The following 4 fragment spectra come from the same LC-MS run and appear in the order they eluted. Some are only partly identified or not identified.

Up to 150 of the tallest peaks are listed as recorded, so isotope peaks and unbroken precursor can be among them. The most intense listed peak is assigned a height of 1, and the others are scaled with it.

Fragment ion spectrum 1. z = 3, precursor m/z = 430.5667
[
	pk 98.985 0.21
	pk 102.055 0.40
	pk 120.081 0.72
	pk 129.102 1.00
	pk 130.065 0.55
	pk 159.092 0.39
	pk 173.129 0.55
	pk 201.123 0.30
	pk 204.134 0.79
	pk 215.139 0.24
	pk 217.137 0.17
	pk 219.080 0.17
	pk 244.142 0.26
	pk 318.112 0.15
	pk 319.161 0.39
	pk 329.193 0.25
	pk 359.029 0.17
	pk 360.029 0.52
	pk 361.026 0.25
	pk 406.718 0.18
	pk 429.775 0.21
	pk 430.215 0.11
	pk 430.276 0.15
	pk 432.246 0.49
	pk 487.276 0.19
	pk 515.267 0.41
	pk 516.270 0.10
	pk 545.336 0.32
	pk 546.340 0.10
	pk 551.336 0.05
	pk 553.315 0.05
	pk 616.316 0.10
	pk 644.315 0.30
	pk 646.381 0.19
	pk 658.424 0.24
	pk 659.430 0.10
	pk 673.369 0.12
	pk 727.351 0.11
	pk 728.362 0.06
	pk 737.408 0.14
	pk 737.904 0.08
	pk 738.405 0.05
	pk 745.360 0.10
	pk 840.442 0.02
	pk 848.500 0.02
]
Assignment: RATWETILDGK
Match probability: 99%
Could also be: none close
Mods: none; Elemental formula: C57H92N16O18; Matched intensity: 49%; Species: Mus musculus; Order not fixed by the main ion series: R1-T3, G10-K11
Peak labels: 102.06 [imm(E)]; 129.10 [y1-H2O]; 159.09 [imm(W)]; 204.13 [y2]; 319.16 [y3]; 329.19 [b3]; 432.25 [y4]; 487.28 [a4]; 515.27 [b4]; 516.27 [b4 iso1]; 545.34 [y5]; 546.34 [y5 iso1]; 616.32 [a5]; 644.32 [b5]; 646.38 [y6]; 727.35 [b6-H2O]; 745.36 [b6]; 840.44 [b7-H2O]

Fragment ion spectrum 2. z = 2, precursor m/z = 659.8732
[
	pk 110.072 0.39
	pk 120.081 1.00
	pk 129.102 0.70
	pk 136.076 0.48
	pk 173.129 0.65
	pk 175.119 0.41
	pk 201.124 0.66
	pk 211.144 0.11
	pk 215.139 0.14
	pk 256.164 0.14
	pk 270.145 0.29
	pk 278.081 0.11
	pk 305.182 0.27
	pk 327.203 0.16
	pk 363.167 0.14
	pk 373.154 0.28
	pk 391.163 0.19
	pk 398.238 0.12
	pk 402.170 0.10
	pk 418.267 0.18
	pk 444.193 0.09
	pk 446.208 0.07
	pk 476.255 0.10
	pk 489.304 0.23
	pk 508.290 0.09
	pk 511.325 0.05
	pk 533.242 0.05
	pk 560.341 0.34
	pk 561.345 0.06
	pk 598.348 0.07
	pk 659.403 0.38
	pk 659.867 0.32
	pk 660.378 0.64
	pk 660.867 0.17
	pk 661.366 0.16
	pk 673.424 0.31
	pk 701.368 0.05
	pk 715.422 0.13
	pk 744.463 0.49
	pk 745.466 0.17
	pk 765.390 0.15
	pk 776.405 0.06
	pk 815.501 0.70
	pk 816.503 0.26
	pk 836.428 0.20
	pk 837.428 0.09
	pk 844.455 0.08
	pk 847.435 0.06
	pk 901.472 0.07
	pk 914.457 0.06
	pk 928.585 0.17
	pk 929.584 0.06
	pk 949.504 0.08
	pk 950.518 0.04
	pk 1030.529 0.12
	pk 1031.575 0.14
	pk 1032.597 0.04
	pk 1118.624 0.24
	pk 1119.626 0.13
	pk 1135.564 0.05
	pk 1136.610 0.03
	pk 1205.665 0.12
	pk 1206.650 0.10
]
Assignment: LSSCIAAIAALSAK
Match probability: 99%
Could also be: none close
Mods: none; Elemental formula: C57H103N15O18S; Matched intensity: 52%; Order not fixed by the main ion series: S3-C4, S12-K14
Peak labels: 129.10 [y1-H2O]; 173.13 [a2]; 201.12 [b2]; 256.16 [int IAA]; 270.15 [b3-H2O]; 278.08 [int SSC]; 305.18 [y3]; 327.20 [int AAIA]; 363.17 [a4]; 373.15 [b4-H2O]; 391.16 [b4]; 418.27 [y4]; 489.30 [y5]; 560.34 [y6]; 561.35 [y6 iso1]; 673.42 [y7]; 744.46 [y8]; 745.47 [y8 iso1]; 815.50 [y9]; 816.50 [y9 iso1]; 928.59 [y10]; 929.58 [y10 iso1]; 1118.62 [y12]; 1119.63 [y12 iso1]; 1205.67 [y13]

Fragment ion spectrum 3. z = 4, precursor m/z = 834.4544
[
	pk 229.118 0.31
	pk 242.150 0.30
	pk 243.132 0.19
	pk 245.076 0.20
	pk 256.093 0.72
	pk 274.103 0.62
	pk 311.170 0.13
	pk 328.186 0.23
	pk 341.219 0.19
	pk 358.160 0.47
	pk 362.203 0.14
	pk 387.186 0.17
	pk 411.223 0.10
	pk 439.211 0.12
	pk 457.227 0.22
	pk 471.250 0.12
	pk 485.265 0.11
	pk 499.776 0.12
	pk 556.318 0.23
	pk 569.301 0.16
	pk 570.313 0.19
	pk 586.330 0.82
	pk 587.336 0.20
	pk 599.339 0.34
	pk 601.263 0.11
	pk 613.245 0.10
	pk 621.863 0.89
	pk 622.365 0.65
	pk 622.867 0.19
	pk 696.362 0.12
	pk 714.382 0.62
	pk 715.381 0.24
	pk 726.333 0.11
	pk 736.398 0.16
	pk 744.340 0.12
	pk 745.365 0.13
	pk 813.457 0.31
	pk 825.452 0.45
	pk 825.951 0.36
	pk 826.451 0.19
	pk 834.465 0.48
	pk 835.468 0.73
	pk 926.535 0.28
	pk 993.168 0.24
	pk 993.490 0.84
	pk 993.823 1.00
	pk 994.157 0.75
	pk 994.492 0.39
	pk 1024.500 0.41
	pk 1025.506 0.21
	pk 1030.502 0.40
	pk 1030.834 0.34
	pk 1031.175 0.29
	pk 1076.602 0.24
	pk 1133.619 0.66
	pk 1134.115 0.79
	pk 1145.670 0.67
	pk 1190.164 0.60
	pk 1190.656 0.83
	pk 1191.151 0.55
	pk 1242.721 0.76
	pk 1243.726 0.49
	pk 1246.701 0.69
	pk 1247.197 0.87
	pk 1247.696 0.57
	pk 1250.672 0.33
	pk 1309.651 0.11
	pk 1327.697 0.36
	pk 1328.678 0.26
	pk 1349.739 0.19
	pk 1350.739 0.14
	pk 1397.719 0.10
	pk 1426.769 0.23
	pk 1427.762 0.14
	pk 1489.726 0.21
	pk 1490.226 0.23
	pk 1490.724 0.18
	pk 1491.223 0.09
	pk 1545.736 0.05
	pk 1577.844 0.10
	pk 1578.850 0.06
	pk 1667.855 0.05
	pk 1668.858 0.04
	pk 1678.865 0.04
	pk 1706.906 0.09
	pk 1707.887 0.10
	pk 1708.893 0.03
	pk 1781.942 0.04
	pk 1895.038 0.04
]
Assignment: GSEIEDLVLLDEEARPVNLPPALKHPQELL
Match probability: 90%
Could also be: none close
Mods: none; Elemental formula: C149H244N38O48; Matched intensity: 45%; Species: Mus musculus; Order not fixed by the main ion series: G1-E3, E5-L7, D11-L19, P21-K24, P26-L30
Peak labels: 256.09 [b3-H2O]; 274.10 [b3]; 311.17 [int PVN]; 328.19 [int DLV]; 358.16 [int IED]; 387.19 [b4]; 457.23 [int EDLV]; 485.27 [y4-NH3]; 599.34 [y5]; 613.25 [b6-H2O]; 621.86 [y11^2+]; 622.37 [y11^2+ iso1]; 622.87 [y11^2+ iso2]; 726.33 [b7-H2O]; 736.40 [y6]; 744.34 [b7]; 1133.62 [y20^2+]; 1134.12 [y20^2+ iso1]; 1145.67 [y10]; 1190.16 [y21^2+]; 1190.66 [y21^2+ iso1]; 1191.15 [y21^2+ iso2]; 1242.72 [y11]; 1243.73 [y11 iso1]; 1246.70 [y22^2+]; 1247.20 [y22^2+ iso1]; 1247.70 [y22^2+ iso2]

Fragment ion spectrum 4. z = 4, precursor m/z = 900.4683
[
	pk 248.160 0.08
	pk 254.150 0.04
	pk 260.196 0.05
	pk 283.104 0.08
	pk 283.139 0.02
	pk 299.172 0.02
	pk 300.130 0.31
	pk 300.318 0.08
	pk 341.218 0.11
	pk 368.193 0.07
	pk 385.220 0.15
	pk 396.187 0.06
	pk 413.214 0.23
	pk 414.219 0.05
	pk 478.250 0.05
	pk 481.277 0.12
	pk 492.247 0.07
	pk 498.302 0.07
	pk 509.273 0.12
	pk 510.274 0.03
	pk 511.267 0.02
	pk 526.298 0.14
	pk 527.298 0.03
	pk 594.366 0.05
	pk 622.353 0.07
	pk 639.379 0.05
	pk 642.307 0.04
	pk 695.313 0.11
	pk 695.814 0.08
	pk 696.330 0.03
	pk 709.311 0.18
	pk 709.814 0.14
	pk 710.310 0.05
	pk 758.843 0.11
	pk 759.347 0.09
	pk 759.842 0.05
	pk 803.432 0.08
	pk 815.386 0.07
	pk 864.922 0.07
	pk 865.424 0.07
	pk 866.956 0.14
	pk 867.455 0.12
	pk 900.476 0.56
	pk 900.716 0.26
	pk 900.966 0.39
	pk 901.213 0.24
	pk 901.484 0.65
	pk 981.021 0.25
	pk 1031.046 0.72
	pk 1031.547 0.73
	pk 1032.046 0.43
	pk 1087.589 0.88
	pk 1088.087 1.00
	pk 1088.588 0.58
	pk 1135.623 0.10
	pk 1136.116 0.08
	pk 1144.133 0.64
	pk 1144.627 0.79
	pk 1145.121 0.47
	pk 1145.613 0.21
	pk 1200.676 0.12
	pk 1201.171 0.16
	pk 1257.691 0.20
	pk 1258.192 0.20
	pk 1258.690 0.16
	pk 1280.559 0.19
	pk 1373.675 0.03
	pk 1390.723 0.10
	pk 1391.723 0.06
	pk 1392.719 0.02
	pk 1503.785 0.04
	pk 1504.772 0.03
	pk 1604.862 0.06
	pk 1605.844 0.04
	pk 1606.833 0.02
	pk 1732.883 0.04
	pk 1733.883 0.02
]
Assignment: AFTDSRDDMALGHVIVLLQQEWPRGENLFLK
Match probability: 60%
Could also be: none close
Peak labels: 260.20 [y2]; 709.31 [b13^2+]; 709.81 [b13^2+ iso1]; 710.31 [b13^2+ iso2]; 758.84 [b14^2+]; 759.35 [b14^2+ iso1]; 759.84 [b14^2+ iso2]; 803.43 [y7-NH3]; 815.39 [b15^2+]; 864.92 [b16^2+]; 865.42 [b16^2+ iso1]; 1280.56 [b12]
Likely interfering peptide: GQNLLLTNLQTIQGILERSETETK, 3+, precursor 900.49. Ions: 248.16 [y2]; 300.13 [b3]; 413.21 [b4]; 478.25 [y4]; 526.30 [b5]; 639.38 [b6]; 1390.72 [y12]

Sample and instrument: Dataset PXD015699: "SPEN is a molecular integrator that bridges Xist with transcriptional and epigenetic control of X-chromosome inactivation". The material is from Mus musculus. Sample details: material: nuclear extract; extract: GFP-trap immunoprecipitate. Proteins were digested with trypsin. Spectra from Q Exactive HF-X, fragmentation method HCD.